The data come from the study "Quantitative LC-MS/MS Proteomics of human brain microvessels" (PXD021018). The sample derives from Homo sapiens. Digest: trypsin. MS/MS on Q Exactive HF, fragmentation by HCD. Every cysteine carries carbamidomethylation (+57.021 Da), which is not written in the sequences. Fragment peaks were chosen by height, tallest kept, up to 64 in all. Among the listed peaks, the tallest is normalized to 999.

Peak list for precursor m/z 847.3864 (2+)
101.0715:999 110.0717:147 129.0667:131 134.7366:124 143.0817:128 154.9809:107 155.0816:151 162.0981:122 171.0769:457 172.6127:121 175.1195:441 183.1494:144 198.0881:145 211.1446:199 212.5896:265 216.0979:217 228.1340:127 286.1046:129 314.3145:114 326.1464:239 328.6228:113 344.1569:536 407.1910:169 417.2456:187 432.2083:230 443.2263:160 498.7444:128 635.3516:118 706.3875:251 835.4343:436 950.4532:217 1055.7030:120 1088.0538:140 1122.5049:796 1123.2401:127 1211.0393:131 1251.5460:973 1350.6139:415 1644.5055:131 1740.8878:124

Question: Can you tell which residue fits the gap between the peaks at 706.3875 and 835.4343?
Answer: The separation is 129.0468, consistent with glutamate (E) at residue mass 129.0426.

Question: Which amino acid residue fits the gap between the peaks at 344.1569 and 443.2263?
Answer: The two peaks differ by 99.0694; this matches valine (V), residue mass 99.0684.

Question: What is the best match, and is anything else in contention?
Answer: NTQVEGDDEAAFLER, probability 0.99

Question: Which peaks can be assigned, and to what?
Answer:
175.12: y1
417.25: y3
635.35: y5
706.39: y6
835.43: y7
950.45: y8
1122.50: y10
1251.55: y11
1350.61: y12
216.10: b2
344.16: b3
443.23: b4
198.09: b2-H2O
326.15: b3-H2O
143.08: internal-AA
228.13: internal-QV
101.07: immonium Q

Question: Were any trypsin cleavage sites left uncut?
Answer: None present.

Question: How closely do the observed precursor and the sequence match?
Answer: The expected m/z is 847.3868, making the error -0.5 ppm.

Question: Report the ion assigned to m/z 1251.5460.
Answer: The signal at m/z 1251.5460 corresponds to y11, namely the last 11 residues (EGDDEAAFLER), charge 1+.

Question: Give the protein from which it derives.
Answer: Caldesmon (CALD1, Q05682), residues 85 to 99.